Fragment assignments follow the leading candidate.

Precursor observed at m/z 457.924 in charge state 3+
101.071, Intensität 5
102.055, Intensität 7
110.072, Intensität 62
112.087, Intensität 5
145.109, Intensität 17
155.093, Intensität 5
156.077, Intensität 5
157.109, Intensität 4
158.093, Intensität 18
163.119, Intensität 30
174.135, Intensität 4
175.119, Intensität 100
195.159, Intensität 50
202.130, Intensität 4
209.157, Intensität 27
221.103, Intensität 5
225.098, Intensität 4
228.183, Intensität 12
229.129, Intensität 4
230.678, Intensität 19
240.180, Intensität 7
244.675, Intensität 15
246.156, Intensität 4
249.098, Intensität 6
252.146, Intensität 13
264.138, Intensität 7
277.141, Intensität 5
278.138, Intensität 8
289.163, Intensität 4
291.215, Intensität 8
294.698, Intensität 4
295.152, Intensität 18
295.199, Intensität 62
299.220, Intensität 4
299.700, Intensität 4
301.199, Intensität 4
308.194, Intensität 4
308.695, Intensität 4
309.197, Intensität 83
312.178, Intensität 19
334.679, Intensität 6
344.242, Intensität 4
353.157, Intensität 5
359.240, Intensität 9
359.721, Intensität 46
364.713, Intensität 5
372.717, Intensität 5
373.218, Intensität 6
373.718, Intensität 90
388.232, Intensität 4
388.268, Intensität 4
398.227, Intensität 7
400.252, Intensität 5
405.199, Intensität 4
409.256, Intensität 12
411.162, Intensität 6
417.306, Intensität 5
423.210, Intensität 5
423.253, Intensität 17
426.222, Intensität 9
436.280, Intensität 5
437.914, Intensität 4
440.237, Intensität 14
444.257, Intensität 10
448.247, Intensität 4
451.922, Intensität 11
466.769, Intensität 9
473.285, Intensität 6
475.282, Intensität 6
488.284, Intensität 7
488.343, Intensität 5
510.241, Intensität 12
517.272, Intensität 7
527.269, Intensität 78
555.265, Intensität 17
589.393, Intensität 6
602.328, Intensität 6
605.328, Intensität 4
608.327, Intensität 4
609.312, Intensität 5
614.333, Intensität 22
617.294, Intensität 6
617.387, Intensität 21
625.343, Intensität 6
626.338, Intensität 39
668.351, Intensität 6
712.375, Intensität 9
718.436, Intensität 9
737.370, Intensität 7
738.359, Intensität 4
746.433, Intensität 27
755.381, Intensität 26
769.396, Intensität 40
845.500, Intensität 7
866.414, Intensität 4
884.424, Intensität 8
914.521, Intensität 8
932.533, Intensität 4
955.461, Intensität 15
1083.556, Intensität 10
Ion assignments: [(175.119, "y1 +R"), (312.178, "y2 +H"), (440.237, "y3 +Q"), (527.269, "y4 +S"), (264.138, "y4++"), (626.338, "y5 +V"), (755.381, "y6 +E"), (884.424, "y7 +E"), (955.461, "y8 +A"), (417.306, "b1 +[+144.1021]-K[+144.1021]"), (209.157, "b1++"), (488.343, "b2 +A"), (244.675, "b2++"), (617.387, "b3 +E"), (309.197, "b3++"), (746.433, "b4 +E"), (373.718, "b4++"), (845.500, "b5 +V"), (423.253, "b5++"), (932.533, "b6 +S"), (466.769, "b6++"), (157.109, "y1-H2O"), (158.093, "y1-NH3"), (295.152, "y2-NH3"), (423.210, "y3-NH3"), (510.241, "y4-NH3"), (608.327, "y5-H2O"), (609.312, "y5-NH3"), (737.370, "y6-H2O"), (738.359, "y6-NH3"), (866.414, "y7-H2O"), (364.713, "b4-H2O++"), (914.521, "b6-H2O"), (589.393, "a3"), (718.436, "a4"), (451.922, "precursor-H2O+++"), (353.157, "int SQH"), (101.071, "immonium Q"), (102.055, "immonium E"), (110.072, "immonium H"), (112.087, "immonium R-NH3"), (145.109, "cleaved tag")]
Hits:
#1 [+144.1021]-K[+144.1021]AEEVSQHR, confident
Share of listed intensity explained: 59%
Protein: Transport and Golgi organization protein 1 homolog (Mia3, Q8BI84)
Taxon: Mus musculus
Measured neutral mass: 1370.750 Da
Order not shown by the fragments: none

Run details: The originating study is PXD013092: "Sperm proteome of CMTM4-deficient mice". The biological source of the sample is Mus musculus. Conditions of this sample: material: sperm; itraq mix: Cmtm4 knockout and wild type. Proteolysis: trypsin. MS used: Q Exactive.